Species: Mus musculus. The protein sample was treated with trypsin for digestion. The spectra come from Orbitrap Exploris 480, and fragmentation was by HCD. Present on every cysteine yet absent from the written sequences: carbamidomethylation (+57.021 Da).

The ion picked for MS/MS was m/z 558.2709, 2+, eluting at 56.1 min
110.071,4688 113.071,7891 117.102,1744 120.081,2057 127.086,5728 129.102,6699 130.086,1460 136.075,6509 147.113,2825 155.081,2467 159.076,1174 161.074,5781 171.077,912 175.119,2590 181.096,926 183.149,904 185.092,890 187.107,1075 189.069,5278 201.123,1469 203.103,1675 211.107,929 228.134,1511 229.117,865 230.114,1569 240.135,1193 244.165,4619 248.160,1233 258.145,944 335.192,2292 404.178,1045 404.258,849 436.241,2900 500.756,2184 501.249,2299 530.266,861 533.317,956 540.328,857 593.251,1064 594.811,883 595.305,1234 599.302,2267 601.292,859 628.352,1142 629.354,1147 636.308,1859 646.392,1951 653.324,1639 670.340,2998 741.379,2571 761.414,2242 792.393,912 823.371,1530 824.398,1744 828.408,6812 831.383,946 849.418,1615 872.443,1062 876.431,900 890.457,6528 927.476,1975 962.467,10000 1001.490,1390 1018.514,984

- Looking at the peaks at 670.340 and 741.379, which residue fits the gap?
  The observed gap, 71.039, agrees with the residue mass of alanine (A), 71.037.

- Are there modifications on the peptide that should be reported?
  No.

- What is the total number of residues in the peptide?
  The peptide is 11 residues long.

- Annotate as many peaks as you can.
  129.10 = y1-H2O | 130.09 = y1-NH3 | 136.08 = Imm-Y | 147.11 = y1 | 161.07 = a2 | 189.07 = b2 | 230.11 = SAA internal | 240.14 = VSA-H2O internal | 248.16 = y2 | 258.15 = VSA internal | 335.19 = y3 | 436.24 = y4 | 599.30 = y5 | 670.34 = y6 | 741.38 = y7 | 828.41 = y8 | 927.48 = y9

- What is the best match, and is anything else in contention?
  GMVSAAYTSTK, probability 99%

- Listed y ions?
  y1, y2, y3, y4, y5, y6, y7, y8 and y9.

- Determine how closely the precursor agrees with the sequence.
  Using the theoretical m/z of 558.2737, one obtains an error of -5.0 ppm.

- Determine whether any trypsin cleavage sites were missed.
  No missed cleavages.

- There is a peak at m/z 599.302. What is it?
  m/z 599.302 corresponds to y5, i.e. the last 5 residues (YTSTK), charge 1+.